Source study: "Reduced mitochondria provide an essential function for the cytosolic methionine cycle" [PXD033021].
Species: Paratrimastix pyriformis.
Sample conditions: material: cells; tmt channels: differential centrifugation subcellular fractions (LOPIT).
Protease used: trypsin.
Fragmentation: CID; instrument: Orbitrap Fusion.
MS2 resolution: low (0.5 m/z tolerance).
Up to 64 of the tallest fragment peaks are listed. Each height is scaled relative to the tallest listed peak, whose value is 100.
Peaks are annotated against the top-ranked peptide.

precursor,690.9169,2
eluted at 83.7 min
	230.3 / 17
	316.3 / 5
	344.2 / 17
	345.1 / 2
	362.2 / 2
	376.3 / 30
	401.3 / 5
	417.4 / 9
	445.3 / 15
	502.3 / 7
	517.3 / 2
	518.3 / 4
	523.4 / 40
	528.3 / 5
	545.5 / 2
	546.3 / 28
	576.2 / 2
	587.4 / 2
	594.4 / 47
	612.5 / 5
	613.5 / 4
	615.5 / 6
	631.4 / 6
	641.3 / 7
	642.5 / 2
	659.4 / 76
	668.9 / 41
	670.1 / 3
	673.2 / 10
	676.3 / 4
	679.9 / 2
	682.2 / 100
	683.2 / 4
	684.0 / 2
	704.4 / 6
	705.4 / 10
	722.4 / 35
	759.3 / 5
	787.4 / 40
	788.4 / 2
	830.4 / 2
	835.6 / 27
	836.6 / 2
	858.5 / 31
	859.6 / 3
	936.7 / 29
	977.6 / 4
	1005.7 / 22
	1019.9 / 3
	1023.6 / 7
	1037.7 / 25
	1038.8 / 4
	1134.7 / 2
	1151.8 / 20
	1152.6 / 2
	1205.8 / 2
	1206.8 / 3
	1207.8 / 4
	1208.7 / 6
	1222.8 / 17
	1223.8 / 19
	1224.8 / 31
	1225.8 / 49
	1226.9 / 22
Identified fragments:
y1 +K[+229.1629]	376.3
y2 +F	523.4
y3 +A	594.4
y4 +Q	722.4
y5 +L	835.6
y6 +T	936.7
y7 +T	1037.7
b1 +[+229.1629]-N	344.2
b2 +T	445.3
b3 +T	546.3
b4 +L	659.4
b5 +Q	787.4
b6 +A	858.5
b7 +F	1005.7
y4-NH3	705.4
b3-H2O	528.3
b4-H2O	641.3
a1	316.3
a2	417.4
a3	518.3
a4	631.4
a7	977.6
prec-H2O^2+	682.2
b5 iso1	788.4
y5 iso1	836.6
b6 iso1	859.6
y7 iso1	1038.8
Peptide call: [+229.1629]-NTTLQAFK[+229.1629], probability 0.99
Mods: a TMT 6/10/11-plex tag on the N-terminus and a TMT 6/10/11-plex tag on K8
Formula: C57[13C]8H107N13[15N]2O17
Calculated mass: 1379.8178 Da
Precursor mass error: +1.0 ppm
Share of listed intensity explained: 66%
Protein match: Ubiquitin carboxyl-terminal hydrolase 47 C-terminal domain-containing protein (PAPYR_2407, A0ABQ8UQB4)
Neutral mass: 1379.819 Da
Stretches of unproven order: none